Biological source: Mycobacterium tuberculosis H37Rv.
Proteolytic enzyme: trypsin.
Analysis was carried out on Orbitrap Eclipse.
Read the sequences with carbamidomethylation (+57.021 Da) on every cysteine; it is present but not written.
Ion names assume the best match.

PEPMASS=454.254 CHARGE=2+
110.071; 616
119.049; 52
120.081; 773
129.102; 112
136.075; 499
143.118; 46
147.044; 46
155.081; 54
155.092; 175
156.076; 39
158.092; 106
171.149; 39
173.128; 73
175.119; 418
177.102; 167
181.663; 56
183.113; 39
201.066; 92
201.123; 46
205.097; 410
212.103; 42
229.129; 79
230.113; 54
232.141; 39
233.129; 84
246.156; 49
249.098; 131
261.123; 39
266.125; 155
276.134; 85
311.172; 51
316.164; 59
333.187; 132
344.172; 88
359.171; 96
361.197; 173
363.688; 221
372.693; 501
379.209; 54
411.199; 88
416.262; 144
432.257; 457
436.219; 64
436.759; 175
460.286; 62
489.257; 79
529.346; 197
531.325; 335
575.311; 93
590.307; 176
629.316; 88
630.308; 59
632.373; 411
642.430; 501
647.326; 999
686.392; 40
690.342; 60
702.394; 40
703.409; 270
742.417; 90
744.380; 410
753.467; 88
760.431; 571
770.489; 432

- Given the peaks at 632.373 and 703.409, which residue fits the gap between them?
  Observed 71.036, residue mass 71.037, matched to alanine (A).

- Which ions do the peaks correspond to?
  - 120.081: Imm-F
- 158.092: y(1)-NH3
- 175.119: y(1)
- 177.102: a(2)
- 205.097: b(2)
- 212.103: int GAT-H2O
- 229.129: y(2)-NH3
- 230.113: int GAT
- 246.156: y(2)
- 276.134: b(3)
- 316.164: y(3)-NH3
- 333.187: y(3)
- 359.171: b(4)-H2O
- 432.257: y(4)
- 531.325: y(5)
- 632.373: y(6)
- 703.409: y(7)
- 742.417: y(8)-H2O
- 760.431: y(8)

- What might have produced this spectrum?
  FGATVVSAR
How sure: almost certain, 99%
Probably co-isolated: YPGTQWR (2+), giving b(2) 261.123, y(2) 361.197, y(3) 489.257, y(4) 590.307, y(5) 647.326, y(6) 744.380